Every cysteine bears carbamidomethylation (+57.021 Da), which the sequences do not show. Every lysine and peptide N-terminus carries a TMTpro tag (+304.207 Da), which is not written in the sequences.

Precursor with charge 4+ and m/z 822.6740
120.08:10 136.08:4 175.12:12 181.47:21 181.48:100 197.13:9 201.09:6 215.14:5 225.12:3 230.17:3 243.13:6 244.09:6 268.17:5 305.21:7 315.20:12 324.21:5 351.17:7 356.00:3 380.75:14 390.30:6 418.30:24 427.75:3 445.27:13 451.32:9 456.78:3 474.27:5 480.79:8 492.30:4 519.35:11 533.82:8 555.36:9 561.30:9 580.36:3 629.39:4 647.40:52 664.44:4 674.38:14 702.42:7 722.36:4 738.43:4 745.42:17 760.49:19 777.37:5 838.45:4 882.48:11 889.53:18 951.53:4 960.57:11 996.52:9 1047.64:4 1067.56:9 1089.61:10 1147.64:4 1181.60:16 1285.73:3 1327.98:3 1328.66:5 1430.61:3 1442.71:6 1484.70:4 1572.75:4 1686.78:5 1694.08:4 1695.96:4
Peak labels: 175.12 [y(1) +R], 474.27 [y(4) +GLE], 561.30 [y(5) +S], 674.38 [y(6) +L], 745.42 [y(7) +A], 882.48 [y(8) +H], 996.52 [y(9) +N], 1067.56 [y(10) +A], 1181.60 [y(11) +N], 1328.66 [y(12) +F], 1442.71 [y(13) +N], 1686.78 [y(15) +DE], 418.30 [b(1) +L], 519.35 [b(2) +T], 647.40 [b(3) +Q], 760.49 [b(4) +L], 889.53 [b(5) +E], 960.57 [b(6) +A], 1089.61 [b(7) +E], 777.37 [y(14)-H2O 2+], 629.39 [b(3)-H2O], 1285.73 [b(9)-H2O], 390.30 [a(1)], 197.13 [int. LT-H2O], 201.09 [int. EA], 215.14 [int. LT], 225.12 [int. LE-H2O], 243.13 [int. LE], 244.09 [int. QD], 120.08 [imm F], 305.21 [tag ion]
Top candidate: LTQLEAELTAVQDENFNANHALSGLER, secure, 99%
Modified residues: only the fixed ones | Elemental formula: C135[13C]7H228N38[15N]2O49 | Calculated monoisotopic mass: 3286.6754 Da | Mass error: -2.6 ppm | Cleavages seen: 19 of 26 | From protein: Laminin subunit beta-2 (Lamb2, Q61292) | Precursor neutral mass: 3286.667 Da | Stretches of unproven order: L8-Q12, D13-E14, G24-E26

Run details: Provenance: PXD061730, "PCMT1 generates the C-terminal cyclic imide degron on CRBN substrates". The study covers Homo sapiens and Mus musculus. Sample details: run type: fraction series; material: hippocampus; tmt channels: wild type and Crbn knockout mice (4 each); fraction: 4. The sample was digested using trypsin. Mass spectrometer Orbitrap Eclipse, fragmentation HCD.